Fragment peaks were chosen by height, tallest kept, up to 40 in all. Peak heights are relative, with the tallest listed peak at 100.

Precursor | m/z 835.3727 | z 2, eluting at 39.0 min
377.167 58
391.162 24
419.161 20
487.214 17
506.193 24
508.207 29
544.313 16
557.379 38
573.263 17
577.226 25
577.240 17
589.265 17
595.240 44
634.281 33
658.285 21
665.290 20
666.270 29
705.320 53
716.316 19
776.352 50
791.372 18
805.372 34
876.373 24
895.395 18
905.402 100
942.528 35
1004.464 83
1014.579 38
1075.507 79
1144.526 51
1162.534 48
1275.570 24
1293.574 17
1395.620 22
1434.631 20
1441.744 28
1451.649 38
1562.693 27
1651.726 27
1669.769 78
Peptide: KQDDFAAEVASMTGQ[+0.9840]A (fairly high, 95%)
Taxon: Caulobacter vibrioides | Neutral mass: 1668.731 Da
Marked peaks:
* 377.167 = y4
* 508.207 = y5 +M
* 595.240 = y6 +S
* 666.270 = y7 +A
* 487.214 = b4
* 634.281 = b5 +F
* 705.320 = b6 +A
* 776.352 = b7 +A
* 905.402 = b8 +E
* 1004.464 = b9 +V
* 1075.507 = b10 +A
* 1162.534 = b11 +S
* 1293.574 = b12 +M
* 1451.649 = b14 +TG
* 577.226 = y6-H2O
* 876.373 = y9-H2O
* 1144.526 = b11-H2O
* 573.263 = b11-NH3++
* 1275.570 = b12-H2O
* 1434.631 = b14-NH3
* 1562.693 = b15-H2O
* 391.162 = internal ASMT
* 419.161 = internal MTGQ[+0.9840]

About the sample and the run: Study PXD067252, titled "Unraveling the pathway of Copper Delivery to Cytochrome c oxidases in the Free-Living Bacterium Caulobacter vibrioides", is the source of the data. The sample comes from Caulobacter vibrioides NA1000. Sample conditions: strain: NA1000; material: whole cells. Enzyme used for proteolysis: trypsin. Spectra were acquired on timsTOF Pro.